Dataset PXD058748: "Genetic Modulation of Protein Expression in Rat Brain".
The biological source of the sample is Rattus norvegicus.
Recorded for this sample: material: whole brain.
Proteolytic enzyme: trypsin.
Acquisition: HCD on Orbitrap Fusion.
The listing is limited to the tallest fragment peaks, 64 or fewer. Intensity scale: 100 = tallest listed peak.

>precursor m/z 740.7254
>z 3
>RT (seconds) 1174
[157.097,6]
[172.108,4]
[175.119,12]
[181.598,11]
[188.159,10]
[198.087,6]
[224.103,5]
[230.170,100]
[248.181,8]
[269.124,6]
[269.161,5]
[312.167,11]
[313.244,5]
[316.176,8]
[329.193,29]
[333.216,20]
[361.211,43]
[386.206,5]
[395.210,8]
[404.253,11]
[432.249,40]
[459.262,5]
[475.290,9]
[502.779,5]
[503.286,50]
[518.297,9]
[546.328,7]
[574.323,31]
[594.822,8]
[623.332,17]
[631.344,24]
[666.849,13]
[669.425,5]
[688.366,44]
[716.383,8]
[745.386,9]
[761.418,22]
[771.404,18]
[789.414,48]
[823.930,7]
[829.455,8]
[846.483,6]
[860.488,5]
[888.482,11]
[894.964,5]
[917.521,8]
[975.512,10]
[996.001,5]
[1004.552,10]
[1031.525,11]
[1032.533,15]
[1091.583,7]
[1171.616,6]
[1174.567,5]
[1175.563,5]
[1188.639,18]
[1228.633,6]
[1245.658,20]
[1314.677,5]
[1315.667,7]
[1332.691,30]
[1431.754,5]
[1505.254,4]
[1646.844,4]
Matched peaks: {"y1": 175.119, "tag ion": 230.170, "y3-NH3": 312.167, "y3": 329.193, "a1": 333.216, "b1": 361.211, "a2": 404.253, "b2": 432.249, "y6++": 459.262, "a3": 475.290, "y7++": 502.779, "b3": 503.286, "int C(+57.02)K(+229.16)": 518.297, "a4": 546.328, "b4": 574.323, "y9++": 594.822, "y10++": 623.332, "b5": 631.344, "y11++": 666.849, "y4-NH3": 669.425, "b6": 688.366, "y12++": 716.383, "a7": 761.418, "b7-H2O": 771.404, "b7": 789.414, "y15++": 823.930, "y5-NH3": 829.455, "y5": 846.483, "a8": 860.488, "b8": 888.482, "y17++": 894.964, "y6": 917.521, "b9": 975.512, "y7": 1004.552, "b10": 1032.533, "y8": 1091.583, "y9-NH3": 1171.616, "y9": 1188.639, "y10-NH3": 1228.633, "y10": 1245.658, "y11-H2O": 1314.677, "y11-NH3": 1315.667, "y11": 1332.691, "y12": 1431.754, "y15": 1646.844}
Shortlist:
* (+229.16)-MAAAGGTVSGPSSAC(+57.02)K(+229.16)PGR (secure, 99%)
Elemental formula: C86[13C]8H160N26[15N]2O29S2
Precursor mass error: -0.6 ppm
Intensity explained: 86%
Cleavages seen: 16 of 18
From protein: E3 ubiquitin-protein ligase (Hectd1, D3ZLS5)
Species: Rattus norvegicus
Neutral mass: 2219.154 Da